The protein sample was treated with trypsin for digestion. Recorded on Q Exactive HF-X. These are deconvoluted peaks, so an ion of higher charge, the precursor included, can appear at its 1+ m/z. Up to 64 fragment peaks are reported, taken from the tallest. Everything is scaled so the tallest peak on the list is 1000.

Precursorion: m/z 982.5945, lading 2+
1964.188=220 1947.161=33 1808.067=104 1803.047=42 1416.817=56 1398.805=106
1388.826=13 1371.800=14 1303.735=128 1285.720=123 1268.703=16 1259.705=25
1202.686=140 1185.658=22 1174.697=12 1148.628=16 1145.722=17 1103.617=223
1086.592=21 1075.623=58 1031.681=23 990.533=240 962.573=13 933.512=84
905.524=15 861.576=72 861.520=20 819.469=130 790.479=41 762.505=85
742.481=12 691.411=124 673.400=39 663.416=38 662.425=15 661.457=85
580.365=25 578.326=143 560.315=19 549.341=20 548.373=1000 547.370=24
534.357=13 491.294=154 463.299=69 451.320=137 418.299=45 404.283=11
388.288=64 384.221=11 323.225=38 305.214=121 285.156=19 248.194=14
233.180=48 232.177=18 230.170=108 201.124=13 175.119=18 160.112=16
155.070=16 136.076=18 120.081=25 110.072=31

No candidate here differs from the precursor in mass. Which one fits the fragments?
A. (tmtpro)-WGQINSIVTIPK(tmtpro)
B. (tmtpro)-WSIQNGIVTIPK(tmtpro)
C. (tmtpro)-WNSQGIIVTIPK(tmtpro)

B - (tmtpro)-WSIQNGIVTIPK(tmtpro).

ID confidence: 99%
Peak annotations:
y1: 451.320
y2: 548.373
y3: 661.457
y4: 762.505
y5: 861.576
y7: 1031.681
y8: 1145.722
b1: 491.294
b2: 578.326
b3: 691.411
b4: 819.469
b5: 933.512
b6: 990.533
b7: 1103.617
b8: 1202.686
b9: 1303.735
b10: 1416.817
b2-H2O: 560.315
b3-H2O: 673.400
b7-NH3: 1086.592
b8-NH3: 1185.658
b9-H2O: 1285.720
b10-H2O: 1398.805
a1: 463.299
a3: 663.416
a7: 1075.623
a8: 1174.697
a10: 1388.826
p: 1964.188
internal SI: 201.124
internal NGI: 285.156
internal NGIV: 384.221
tag ion: 305.214